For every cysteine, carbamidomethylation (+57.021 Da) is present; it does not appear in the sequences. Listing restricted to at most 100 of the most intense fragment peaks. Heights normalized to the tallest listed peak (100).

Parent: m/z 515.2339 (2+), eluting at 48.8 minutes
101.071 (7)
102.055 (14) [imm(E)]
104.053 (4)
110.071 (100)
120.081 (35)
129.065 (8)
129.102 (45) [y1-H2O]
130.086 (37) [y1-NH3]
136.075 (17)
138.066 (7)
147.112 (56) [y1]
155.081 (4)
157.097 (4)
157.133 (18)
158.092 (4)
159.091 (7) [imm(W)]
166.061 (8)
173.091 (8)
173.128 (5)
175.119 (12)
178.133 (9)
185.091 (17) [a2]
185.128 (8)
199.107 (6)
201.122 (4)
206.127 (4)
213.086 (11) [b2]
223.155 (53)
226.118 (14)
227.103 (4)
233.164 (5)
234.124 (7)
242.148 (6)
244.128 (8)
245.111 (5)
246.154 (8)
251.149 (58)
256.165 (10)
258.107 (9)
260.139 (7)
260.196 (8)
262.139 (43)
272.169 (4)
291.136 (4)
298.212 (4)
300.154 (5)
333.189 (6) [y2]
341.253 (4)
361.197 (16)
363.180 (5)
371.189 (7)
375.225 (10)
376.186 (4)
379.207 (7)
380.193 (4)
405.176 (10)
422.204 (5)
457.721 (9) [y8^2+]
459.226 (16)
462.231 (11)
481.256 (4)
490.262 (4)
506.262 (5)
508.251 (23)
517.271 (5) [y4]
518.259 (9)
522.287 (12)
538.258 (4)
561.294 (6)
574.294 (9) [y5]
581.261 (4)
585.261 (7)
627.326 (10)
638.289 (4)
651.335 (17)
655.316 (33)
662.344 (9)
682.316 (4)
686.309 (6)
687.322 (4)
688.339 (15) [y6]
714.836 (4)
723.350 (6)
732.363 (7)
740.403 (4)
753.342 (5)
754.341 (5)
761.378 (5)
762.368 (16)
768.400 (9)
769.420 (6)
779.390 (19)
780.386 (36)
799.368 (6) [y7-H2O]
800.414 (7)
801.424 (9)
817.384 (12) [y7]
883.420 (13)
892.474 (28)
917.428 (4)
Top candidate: DPENGPSWK
Confidence: 99%
Other possibilities: none in contention
Modified residues: none; Precursor mass error: -3.0 ppm; Bonds covered: 7 of 8; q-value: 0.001; Neutral mass: 1028.453 Da; Residues the ladder does not order: P6-S7
Likely also present: HLQEFIDK (2+, m/z 515.27): 251.15 [b2] | 262.14 [y2] | 375.23 [y3] | 379.21 [b3] | 508.25 [b4] | 522.29 [y4] | 651.34 [y5] | 655.32 [b5] | 768.40 [b6] | 779.39 [y6] | 892.47 [y7]

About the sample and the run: Proteins were cut into peptides with trypsin. These are HCD spectra.